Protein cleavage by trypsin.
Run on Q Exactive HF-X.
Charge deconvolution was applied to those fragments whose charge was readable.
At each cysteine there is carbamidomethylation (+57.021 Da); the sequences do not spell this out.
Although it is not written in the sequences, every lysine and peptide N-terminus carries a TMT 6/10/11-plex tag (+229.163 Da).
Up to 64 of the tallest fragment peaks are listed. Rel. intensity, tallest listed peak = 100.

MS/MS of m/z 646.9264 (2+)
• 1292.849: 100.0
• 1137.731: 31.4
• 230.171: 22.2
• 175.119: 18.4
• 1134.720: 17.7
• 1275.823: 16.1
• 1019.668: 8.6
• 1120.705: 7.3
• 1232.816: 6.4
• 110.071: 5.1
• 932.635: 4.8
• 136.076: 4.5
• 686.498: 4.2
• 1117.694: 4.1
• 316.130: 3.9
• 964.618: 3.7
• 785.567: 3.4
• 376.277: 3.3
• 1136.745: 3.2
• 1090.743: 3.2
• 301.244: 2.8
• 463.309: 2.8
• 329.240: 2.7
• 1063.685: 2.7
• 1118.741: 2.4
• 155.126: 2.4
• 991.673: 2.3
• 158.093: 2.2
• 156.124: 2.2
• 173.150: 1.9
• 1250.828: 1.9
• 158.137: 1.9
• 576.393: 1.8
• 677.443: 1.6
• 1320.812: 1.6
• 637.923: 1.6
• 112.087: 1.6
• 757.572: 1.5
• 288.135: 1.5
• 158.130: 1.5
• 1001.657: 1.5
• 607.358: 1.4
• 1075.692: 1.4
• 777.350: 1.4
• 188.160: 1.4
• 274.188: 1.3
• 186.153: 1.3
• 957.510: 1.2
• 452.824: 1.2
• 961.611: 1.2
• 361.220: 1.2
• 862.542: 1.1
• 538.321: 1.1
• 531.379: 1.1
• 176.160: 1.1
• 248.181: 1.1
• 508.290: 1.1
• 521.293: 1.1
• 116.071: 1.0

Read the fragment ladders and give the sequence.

Charge 2+ and m/z 646.9264 put the neutral mass of the precursor at 1291.838 Da.

y ladder from the C-terminus, baseline water + proton = 19.018:
y1 175.119: +156.101 = R
y2 274.188: +99.069 = V
y3 361.220: +87.032 = S
y4 508.290: +147.070 = F
y5 607.358: +99.068 = V
y6 964.618: +357.260 = K(+229.16)
Going from the last y ion to the whole peptide (MH+): 328.23 = V with the terminal +229.16

The b ions, taken from the N-terminus, build up from a proton (1.007):
b1 329.240: +328.233 = V with the terminal +229.16
b2 686.498: +357.258 = K(+229.16)
b3 785.567: +99.069 = V
b4 932.635: +147.068 = F
b5 1019.668: +87.033 = S
b6 1118.741: +99.073 = V
Gap between the last b ion and the whole peptide (MH+, less water): 156.09 = R

The peptide in the match is VKVFSVR, at 1291.838 Da by calculation.

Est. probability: 0.99
Marked peaks: 175.119: y1; 274.188: y2; 361.220: y3; 508.290: y4; 607.358: y5; 964.618: y6; 329.240: b1; 686.498: b2; 785.567: b3; 932.635: b4; 1019.668: b5; 1118.741: b6; 158.093: y1-NH3; 1001.657: b5-H2O; 301.244: a1; 757.572: a3; 991.673: a5; 1090.743: a6; 637.923: prec-H2O^2; 1292.849: prec; 112.087: imm. R-NH3; 230.171: whole tag